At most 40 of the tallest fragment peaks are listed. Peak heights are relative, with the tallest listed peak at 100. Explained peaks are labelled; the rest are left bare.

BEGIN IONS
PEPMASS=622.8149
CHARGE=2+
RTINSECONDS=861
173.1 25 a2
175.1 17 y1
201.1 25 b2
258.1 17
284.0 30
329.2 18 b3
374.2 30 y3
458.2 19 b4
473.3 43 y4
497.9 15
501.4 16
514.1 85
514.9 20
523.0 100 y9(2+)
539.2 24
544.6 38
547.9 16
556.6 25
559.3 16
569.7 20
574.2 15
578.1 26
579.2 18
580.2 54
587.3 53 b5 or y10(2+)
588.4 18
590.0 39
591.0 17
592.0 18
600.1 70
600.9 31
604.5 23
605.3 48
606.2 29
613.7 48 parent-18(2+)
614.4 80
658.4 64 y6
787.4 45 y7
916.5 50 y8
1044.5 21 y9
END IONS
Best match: AEQEEGKVAQR [very strong]
Mods: none | Elemental formula: C50H85N17O20 | Calculated mass: 1243.6157 Da | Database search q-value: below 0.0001 | Protein: Pinin (PNN, Q9H307) | Protein positions: 305-315 | Species: Homo sapiens | Neutral mass: 1243.615 Da | Residues whose order the peaks leave open: A1-E2, G6-K7, A9-Q10

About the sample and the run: This one is from Homo sapiens. Protein cleavage by trypsin. Spectra were recorded on Orbitrap Fusion Lumos using HCD fragmentation. Fragments were measured at unit resolution, so match them within 0.5 m/z.